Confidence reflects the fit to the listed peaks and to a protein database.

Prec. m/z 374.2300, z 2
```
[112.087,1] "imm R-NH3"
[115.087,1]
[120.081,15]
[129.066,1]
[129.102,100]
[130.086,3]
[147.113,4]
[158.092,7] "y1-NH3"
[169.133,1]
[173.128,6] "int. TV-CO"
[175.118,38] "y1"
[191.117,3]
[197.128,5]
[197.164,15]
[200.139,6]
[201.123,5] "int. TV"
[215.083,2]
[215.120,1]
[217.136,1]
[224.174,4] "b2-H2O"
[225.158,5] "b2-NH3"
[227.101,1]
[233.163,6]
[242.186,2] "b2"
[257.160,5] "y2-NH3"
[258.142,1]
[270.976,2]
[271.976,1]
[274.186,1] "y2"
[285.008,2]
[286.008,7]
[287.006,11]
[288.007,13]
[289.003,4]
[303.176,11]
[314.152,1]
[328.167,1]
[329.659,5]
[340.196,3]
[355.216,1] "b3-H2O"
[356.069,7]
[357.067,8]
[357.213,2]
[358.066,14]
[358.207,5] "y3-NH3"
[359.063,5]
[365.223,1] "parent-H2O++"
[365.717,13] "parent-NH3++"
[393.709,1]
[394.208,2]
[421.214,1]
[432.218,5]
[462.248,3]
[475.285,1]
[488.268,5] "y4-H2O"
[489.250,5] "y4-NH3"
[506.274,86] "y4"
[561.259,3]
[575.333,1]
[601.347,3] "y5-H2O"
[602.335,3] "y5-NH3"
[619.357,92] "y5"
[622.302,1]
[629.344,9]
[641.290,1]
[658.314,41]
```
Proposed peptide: KLMTVR [very likely, 95%]
Modifications: none | Monoisotopic mass: 746.4473 Da | Observed mass: 746.445 Da | Order taken from the database: M3-T4

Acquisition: Organism: Homo sapiens. Frag. method: HCD.